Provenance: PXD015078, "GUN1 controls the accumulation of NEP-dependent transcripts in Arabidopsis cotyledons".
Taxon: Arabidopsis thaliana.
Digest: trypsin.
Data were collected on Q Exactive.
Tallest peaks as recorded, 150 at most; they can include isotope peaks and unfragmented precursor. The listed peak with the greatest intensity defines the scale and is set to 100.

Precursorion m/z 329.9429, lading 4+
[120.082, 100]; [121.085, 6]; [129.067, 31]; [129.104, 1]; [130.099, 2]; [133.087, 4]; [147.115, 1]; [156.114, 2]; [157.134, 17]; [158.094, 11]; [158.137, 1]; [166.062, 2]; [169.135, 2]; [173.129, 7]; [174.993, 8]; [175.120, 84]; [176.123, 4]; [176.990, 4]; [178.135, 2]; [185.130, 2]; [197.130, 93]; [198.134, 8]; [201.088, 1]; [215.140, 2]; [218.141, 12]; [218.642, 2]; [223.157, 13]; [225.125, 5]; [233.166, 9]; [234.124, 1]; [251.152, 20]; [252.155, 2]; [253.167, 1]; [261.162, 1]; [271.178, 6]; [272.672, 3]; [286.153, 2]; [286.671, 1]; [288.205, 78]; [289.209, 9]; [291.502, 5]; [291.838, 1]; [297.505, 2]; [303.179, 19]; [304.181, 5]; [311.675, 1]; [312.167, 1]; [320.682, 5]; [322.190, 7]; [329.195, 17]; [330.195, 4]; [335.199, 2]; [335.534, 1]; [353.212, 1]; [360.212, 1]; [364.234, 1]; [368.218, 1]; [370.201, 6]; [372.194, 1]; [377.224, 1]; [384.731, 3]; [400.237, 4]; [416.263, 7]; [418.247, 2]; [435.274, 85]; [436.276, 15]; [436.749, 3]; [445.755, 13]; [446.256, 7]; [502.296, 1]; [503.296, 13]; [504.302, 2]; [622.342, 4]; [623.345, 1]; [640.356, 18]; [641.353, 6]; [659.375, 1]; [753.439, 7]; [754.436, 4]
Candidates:
1. EIAIHLHSLGAR, 0.99
Error: +4.9 ppm | Matched intensity: 40% | Bonds covered: 8 of 11 | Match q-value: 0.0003 | Residues whose order the peaks leave open: E1-A3, G10-A11
Identified fragments: 175.120: y1 +R, 303.179: y3 +GA, 416.263: y4 +L, 503.296: y5 +S, 640.356: y6 +H, 320.682: y6^2+, 753.439: y7 +L, 377.224: y7^2+, 445.755: y8^2+ +H, 297.505: y8^3+, 502.296: y9^2+ +I, 335.199: y9^3+, 158.094: y1-NH3, 286.153: y3-NH3, 622.342: y6-H2O, 311.675: y6-H2O^2+, 312.167: y6-NH3^2+, 368.218: y7-H2O^2+, 436.749: y8-H2O^2+, 225.125: b2-H2O, 215.140: a2, 322.190: internal AIH, 364.234: internal IHL, 435.274: internal IAIH, 176.123: y1 isotope, 304.181: y3 isotope, 335.534: y9^3+ isotope, 436.276: internal IAIH isotope, 446.256: y8^2+ isotope, 504.302: y5 isotope, 623.345: y6-H2O isotope, 754.436: y7 isotope